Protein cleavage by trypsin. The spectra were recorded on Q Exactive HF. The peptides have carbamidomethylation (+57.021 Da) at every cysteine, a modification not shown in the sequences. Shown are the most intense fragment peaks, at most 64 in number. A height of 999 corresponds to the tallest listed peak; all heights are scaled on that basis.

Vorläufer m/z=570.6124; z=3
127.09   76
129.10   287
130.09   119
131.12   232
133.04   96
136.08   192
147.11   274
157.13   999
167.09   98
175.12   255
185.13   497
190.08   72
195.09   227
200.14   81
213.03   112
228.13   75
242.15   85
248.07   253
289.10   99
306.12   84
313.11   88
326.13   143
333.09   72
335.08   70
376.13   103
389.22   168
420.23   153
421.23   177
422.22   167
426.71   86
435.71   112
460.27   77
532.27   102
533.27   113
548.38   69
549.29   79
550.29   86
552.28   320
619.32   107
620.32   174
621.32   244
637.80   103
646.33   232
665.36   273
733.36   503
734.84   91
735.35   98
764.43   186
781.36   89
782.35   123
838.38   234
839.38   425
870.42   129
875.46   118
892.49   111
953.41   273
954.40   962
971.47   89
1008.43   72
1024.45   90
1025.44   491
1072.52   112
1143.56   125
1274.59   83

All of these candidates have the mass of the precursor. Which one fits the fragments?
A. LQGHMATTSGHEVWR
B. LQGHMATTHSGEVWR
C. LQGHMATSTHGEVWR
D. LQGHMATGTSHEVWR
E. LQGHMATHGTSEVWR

Best fit: B
Matched b and y ions by option: 11 for A, 13 for B, 10 for C, 9 for D and 9 for E.

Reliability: 0.99
Annotation: [(175.12, "y1"), (242.15, "b2"), (426.71, "y7-H2O++"), (435.71, "y7++"), (460.27, "y3"), (637.80, "y11++"), (646.33, "y5"), (733.36, "y6"), (734.84, "y13++"), (735.35, "y13++ M+1"), (870.42, "y7"), (971.47, "y8"), (1072.52, "y9"), (1143.56, "y10"), (1274.59, "y11")]